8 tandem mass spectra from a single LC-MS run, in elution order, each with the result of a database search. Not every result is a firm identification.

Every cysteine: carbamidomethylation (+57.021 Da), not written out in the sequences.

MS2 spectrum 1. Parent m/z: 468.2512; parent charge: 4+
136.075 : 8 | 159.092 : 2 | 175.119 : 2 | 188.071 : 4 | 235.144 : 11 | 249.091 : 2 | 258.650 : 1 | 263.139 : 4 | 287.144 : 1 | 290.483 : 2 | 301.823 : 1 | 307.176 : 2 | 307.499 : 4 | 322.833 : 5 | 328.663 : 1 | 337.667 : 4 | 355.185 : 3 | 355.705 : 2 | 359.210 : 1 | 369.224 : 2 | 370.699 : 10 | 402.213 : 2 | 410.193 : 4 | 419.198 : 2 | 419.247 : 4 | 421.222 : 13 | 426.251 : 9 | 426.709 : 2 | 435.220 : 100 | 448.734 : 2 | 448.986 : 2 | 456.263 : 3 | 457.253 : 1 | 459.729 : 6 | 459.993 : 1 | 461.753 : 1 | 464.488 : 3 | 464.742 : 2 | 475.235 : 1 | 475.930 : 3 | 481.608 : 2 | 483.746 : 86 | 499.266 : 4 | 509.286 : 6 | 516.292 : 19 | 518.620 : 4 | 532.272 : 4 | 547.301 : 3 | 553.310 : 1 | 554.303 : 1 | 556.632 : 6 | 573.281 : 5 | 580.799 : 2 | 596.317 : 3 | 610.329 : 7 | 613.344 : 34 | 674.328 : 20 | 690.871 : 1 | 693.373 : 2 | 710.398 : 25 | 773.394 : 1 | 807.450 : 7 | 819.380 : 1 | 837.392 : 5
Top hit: GRGGR[+28.0313]GGNEPPPPPPPFR
Probability correct: 40%
Other candidates: GR[+28.0313]GGRGGNEPPPPPPPFR, 40%
Positional isomers that this scan does not fully resolve.
Fragment matches, taking the likeliest candidate: 175.119 -> y1, 258.650 -> y4++, 290.483 -> b9+++, 307.176 -> y5++, 322.833 -> b10+++, 355.185 -> b11+++, 355.705 -> y6++, 370.699 -> b8++, 402.213 -> y3-NH3, 426.709 -> b9-NH3++, 435.220 -> b9++, 475.235 -> b10-NH3++, 483.746 -> b10++, 499.266 -> y4-NH3, 516.292 -> y4, 532.272 -> b11++, 580.799 -> b12++, 596.317 -> y5-NH3, 613.344 -> y5, 693.373 -> y6-NH3, 710.398 -> y6, 807.450 -> y7

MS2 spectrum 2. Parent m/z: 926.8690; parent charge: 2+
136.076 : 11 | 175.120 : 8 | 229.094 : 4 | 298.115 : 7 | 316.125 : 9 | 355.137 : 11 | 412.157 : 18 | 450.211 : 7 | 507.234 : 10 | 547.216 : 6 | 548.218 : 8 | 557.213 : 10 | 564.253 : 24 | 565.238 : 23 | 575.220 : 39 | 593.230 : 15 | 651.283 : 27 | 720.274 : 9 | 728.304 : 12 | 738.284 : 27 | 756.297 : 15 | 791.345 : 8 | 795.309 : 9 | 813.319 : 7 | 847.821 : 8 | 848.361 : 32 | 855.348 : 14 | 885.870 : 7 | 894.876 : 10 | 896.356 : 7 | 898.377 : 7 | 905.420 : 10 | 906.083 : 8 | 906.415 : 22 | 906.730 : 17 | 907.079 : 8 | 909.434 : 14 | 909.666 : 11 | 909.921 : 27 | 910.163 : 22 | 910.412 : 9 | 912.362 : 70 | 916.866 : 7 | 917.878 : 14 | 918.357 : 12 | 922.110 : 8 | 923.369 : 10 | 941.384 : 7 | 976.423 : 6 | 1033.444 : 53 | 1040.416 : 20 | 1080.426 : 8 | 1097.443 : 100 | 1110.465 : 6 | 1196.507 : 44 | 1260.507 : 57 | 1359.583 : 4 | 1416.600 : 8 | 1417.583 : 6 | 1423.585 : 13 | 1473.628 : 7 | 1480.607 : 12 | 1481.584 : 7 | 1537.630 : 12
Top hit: GGGGSGGYYGQGGM[+15.9949]SGGGW[+31.9898]R
Probability correct: 85%
Other candidates: none
Formula: C75H105N25O29S
Precursor error: +0.2 ppm
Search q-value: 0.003
Fragment matches: 136.076 -> Y immonium, 175.120 -> y1, 229.094 -> b4, 298.115 -> b5-H2O, 316.125 -> b5, 355.137 -> b6-H2O, 412.157 -> b7-H2O, 450.211 -> y3, 507.234 -> y4, 547.216 -> y5-NH3, 564.253 -> y5, 565.238 -> a8, 575.220 -> b8-H2O, 593.230 -> b8, 651.283 -> y6, 728.304 -> a9, 738.284 -> b9-H2O, 756.297 -> b9, 791.345 -> y8-CH4SO, 795.309 -> b10-H2O, 813.319 -> b10, 855.348 -> y8, 894.876 -> prec-CH4SO++, 912.362 -> y9, 917.878 -> prec-H2O++, 918.357 -> prec-NH3++, 923.369 -> b11-H2O, 941.384 -> b11, 976.423 -> y10-CH4SO, 1033.444 -> y11-CH4SO, 1040.416 -> y10, 1080.426 -> y11-NH3, 1097.443 -> y11, 1196.507 -> y12-CH4SO, 1260.507 -> y12, 1359.583 -> y13-CH4SO, 1416.600 -> y14-CH4SO, 1423.585 -> y13, 1473.628 -> y15-CH4SO, 1480.607 -> y14, 1537.630 -> y15

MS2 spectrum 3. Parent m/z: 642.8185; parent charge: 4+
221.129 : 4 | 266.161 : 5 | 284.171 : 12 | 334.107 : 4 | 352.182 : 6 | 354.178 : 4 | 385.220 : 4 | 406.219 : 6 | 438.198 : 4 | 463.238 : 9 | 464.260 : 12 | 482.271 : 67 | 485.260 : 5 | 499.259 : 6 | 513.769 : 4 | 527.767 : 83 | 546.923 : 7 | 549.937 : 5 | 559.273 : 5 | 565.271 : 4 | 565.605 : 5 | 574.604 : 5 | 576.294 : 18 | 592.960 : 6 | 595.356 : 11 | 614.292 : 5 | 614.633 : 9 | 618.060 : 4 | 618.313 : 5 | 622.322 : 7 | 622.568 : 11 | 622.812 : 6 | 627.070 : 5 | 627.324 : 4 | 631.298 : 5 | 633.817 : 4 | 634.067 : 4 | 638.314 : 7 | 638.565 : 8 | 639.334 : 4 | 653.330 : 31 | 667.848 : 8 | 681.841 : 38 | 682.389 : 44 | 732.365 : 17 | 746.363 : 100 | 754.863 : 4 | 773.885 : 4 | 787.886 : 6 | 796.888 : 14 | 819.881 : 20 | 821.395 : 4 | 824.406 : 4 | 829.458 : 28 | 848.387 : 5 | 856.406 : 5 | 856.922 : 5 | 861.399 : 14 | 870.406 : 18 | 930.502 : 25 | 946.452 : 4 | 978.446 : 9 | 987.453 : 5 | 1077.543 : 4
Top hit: GR[+28.0313]GRGQGNWGPPGGEM[+15.9949]TFSIPTHK
Probability correct: 40%
Other candidates: GRGR[+28.0313]GQGNWGPPGGEM[+15.9949]TFSIPTHK, 40%
Positional isomers that this scan does not fully resolve.
Fragment matches, taking the likeliest candidate: 266.161 -> y2-H2O, 284.171 -> y2, 334.107 -> int(GEM[+15.9949]), 352.182 -> b10+++, 385.220 -> y3, 406.219 -> b8++, 438.198 -> int(PPGGE), 464.260 -> y4-H2O, 482.271 -> y4, 499.259 -> b9++, 527.767 -> b10++, 546.923 -> b16+++, 576.294 -> b11++, 595.356 -> y5, 638.314 -> prec-H2O++++, 638.565 -> prec-NH3++++, 653.330 -> b13++, 681.841 -> b14++, 682.389 -> y6, 746.363 -> b15++, 819.881 -> b16++, 829.458 -> y7, 861.399 -> b17-H2O++, 870.406 -> b17++, 930.502 -> y8, 978.446 -> b19-H2O++, 987.453 -> b19++, 1077.543 -> y9

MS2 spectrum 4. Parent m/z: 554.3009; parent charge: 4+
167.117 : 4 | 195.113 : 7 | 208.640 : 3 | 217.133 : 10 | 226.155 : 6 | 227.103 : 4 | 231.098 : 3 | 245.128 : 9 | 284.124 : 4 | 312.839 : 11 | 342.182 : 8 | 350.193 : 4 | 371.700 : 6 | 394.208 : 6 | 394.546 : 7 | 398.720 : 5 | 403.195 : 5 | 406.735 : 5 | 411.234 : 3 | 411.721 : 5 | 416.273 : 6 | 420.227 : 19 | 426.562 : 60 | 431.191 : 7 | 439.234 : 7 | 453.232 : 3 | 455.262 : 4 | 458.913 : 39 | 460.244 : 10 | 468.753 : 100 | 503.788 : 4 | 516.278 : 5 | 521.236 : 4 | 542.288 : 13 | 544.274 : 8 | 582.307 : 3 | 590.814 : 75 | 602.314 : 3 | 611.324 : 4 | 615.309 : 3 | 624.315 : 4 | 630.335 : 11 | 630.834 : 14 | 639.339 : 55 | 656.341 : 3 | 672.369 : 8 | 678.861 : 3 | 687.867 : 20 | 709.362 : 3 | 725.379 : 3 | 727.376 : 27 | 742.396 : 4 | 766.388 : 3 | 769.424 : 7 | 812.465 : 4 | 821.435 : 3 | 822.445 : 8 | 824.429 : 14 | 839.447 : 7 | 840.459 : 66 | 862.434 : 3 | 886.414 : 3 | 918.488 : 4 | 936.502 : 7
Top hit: APKPEGFLPPPFPPPGGDR[+14.0157]GR[+14.0157]
Probability correct: 40%
Other candidates: none
Fragment matches: 167.117 -> int(PP-CO), 195.113 -> int(PP), 208.640 -> y3++, 217.133 -> int(PF-CO), 226.155 -> int(PK), 227.103 -> int(PE), 245.128 -> int(PF), 284.124 -> int(PEG), 312.839 -> y9+++, 342.182 -> int(PPF), 371.700 -> y7++, 394.208 -> y11+++, 394.546 -> y11+++ iso1, 416.273 -> y3, 420.227 -> y8++, 426.562 -> y12+++, 431.191 -> int(PEGF), 439.234 -> int(PPPF), 455.262 -> int(FLPP), 458.913 -> y13+++, 460.244 -> y9-NH3++, 468.753 -> y9++, 521.236 -> int(PPPGGD), 542.288 -> y10++, 544.274 -> int(PEGFL), 590.814 -> y11++, 630.335 -> y12-H2O++, 630.834 -> y12-H2O++ iso1, 639.339 -> y12++, 656.341 -> int(PKPEGF), 678.861 -> y13-H2O++, 687.867 -> y13++, 709.362 -> b7-H2O, 727.376 -> b7, 742.396 -> y7, 812.465 -> a8, 821.435 -> y8-H2O, 822.445 -> b8-H2O, 839.447 -> y8, 840.459 -> b8, 918.488 -> y9-H2O, 936.502 -> y9

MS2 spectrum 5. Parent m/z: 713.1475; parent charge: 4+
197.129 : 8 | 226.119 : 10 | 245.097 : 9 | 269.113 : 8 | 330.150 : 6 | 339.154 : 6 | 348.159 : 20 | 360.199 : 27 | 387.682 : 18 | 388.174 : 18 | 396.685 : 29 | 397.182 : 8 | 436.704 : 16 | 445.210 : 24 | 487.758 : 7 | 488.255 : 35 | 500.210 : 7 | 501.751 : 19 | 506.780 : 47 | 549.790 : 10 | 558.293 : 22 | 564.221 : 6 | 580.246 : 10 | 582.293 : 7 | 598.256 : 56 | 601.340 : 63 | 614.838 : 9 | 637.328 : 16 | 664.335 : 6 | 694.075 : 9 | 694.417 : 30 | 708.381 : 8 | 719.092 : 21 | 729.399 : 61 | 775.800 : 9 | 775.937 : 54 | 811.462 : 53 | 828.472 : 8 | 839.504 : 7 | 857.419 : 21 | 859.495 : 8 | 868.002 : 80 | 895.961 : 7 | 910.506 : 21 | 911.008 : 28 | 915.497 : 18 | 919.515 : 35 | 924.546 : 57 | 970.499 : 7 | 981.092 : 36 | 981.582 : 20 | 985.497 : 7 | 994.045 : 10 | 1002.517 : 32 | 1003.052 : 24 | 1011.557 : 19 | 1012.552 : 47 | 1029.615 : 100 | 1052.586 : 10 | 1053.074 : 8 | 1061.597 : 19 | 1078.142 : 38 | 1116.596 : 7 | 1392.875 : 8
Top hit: QHSSTGPPPLLLAPR[+28.0313]ASVPSVQIQGQR
Probability correct: 85%
Other candidates: none
Formula: C125H209N39O37
Precursor error: -2.2 ppm
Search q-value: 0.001
Fragment matches: 197.129 -> int(VP), 339.154 -> b7-H2O++, 348.159 -> b7++, 360.199 -> y3, 387.682 -> b8-H2O++, 388.174 -> b8-NH3++, 396.685 -> b8++, 436.704 -> b9-NH3++, 445.210 -> b9++, 488.255 -> y4, 501.751 -> b10++, 506.780 -> y9++, 549.790 -> b11-NH3++, 558.293 -> b11++, 580.246 -> b6-H2O, 598.256 -> b6, 601.340 -> y5, 614.838 -> b12++, 719.092 -> y20+++, 729.399 -> y6, 775.937 -> y14++, 811.462 -> y15++, 828.472 -> y7, 859.495 -> y16-NH3++, 868.002 -> y16++, 910.506 -> b18-H2O++, 911.008 -> b18-NH3++, 915.497 -> y8, 919.515 -> b18++, 924.546 -> y17++, 981.092 -> y18++, 1002.517 -> b10, 1003.052 -> b20-NH3++, 1011.557 -> b20++, 1012.552 -> y9, 1029.615 -> y19++, 1052.586 -> b21-NH3++, 1078.142 -> y20++, 1116.596 -> b22-NH3++

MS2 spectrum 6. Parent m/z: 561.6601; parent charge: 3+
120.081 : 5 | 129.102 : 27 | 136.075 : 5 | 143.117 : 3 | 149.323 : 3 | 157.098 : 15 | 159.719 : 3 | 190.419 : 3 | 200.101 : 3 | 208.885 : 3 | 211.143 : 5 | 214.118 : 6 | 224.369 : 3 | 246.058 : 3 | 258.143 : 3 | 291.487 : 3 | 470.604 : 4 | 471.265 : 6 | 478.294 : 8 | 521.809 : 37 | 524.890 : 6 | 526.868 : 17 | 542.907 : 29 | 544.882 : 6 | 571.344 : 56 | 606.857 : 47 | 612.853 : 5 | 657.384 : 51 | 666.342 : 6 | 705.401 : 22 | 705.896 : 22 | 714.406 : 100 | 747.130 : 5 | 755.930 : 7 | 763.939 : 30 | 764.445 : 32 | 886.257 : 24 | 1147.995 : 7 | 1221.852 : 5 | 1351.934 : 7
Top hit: GVVNTAVSAAVQAVR[+28.0313]GR
Probability correct: 30%
Other candidates: none
Fragment matches: 129.102 -> a2, 157.098 -> b2, 200.101 -> int(QA), 214.118 -> int(VN), 258.143 -> int(AVS), 478.294 -> y9++, 521.809 -> y10++, 571.344 -> y11++, 606.857 -> y12++, 657.384 -> y13++, 705.401 -> y14-H2O++, 705.896 -> y14-NH3++, 714.406 -> y14++, 763.939 -> y15++, 764.445 -> y15++ iso1

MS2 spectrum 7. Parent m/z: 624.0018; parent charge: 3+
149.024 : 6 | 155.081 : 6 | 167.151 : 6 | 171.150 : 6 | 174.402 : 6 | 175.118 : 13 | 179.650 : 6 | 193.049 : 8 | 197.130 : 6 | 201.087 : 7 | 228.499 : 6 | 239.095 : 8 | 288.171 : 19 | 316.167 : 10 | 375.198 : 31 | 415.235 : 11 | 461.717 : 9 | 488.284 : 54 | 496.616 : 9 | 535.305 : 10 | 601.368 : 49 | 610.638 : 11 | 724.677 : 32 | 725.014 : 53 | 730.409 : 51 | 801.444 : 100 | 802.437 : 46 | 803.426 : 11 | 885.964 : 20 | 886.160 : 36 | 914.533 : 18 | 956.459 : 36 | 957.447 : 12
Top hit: W[+15.9949]LVLCNPGLAEIIAER
Probability correct: 70%
Other candidates: none
Fragment matches: 155.081 -> int(PG), 175.118 -> y1, 201.087 -> int(AE), 288.171 -> a2, 316.167 -> b2, 375.198 -> y3, 415.235 -> b3, 488.284 -> y4, 601.368 -> y5, 730.409 -> y6, 801.444 -> y7, 914.533 -> y8, 956.459 -> b8

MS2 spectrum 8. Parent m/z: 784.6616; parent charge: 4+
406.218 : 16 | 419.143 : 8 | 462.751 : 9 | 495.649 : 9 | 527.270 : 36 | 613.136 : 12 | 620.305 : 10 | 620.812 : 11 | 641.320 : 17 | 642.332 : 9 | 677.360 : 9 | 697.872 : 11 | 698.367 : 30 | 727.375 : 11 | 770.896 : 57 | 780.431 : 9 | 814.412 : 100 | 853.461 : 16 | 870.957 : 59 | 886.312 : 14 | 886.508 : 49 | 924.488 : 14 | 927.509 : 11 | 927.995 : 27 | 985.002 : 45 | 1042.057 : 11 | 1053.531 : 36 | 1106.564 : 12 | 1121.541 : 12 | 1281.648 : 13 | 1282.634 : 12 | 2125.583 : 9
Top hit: GGLRPGSLDAEIDLLSSTLAELNGGRGH[+15.9949]ASR
Probability correct: 35%
Other candidates: none
Fragment matches: 462.751 -> b10++, 527.270 -> b11++, 620.812 -> y12++, 641.320 -> b13++, 677.360 -> y13++, 697.872 -> b14++, 853.461 -> b9, 924.488 -> b10, 927.995 -> y18++, 1042.057 -> y20++, 1053.531 -> b11, 1106.564 -> y21++, 1281.648 -> b13

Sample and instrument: The sample was prepared from Homo sapiens. Enzyme: trypsin. Fragment ions were generated by HCD.